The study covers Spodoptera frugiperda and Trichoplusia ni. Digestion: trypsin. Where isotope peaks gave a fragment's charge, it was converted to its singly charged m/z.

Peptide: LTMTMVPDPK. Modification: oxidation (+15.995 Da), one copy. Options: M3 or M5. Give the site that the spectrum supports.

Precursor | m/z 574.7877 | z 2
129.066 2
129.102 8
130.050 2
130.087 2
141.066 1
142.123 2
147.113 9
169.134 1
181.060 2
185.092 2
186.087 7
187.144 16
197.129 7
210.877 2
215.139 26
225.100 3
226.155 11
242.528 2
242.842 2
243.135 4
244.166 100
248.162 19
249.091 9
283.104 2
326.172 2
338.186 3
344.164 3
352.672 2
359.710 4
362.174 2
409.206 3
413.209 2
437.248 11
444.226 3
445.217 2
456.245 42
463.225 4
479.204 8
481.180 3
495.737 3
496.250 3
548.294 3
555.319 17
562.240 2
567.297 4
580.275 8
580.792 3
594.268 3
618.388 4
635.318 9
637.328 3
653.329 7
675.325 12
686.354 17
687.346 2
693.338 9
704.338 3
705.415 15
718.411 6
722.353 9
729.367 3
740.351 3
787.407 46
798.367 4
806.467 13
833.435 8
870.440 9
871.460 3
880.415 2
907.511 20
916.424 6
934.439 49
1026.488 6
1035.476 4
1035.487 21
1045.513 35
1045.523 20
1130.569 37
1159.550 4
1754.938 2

Result: site M3, LTM(ox)TMVPDPK. Localization to M3 is in line with b4 at 463.225, y6 at 686.354 and y7 at 787.407; localization to M5 is not.

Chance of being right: 0.99
Fragment assignments:
129.10: y1-H2O
130.09: y1-NH3
147.11: y1
187.14: a2
197.13: b2-H2O
215.14: b2
226.16: y2-H2O
244.17: y2
249.09: internal TM(ox)
344.16: b3-H2O
362.17: b3
409.21: internal VPDP
445.22: b4-H2O
456.25: y4
463.23: b4
481.18: internal TM(ox)TM
555.32: y5
594.27: b5
675.33: b6-H2O
686.35: y6
693.34: b6
787.41: y7
870.44: y8-CH4SO
916.42: y8-H2O
934.44: y8
1035.49: y9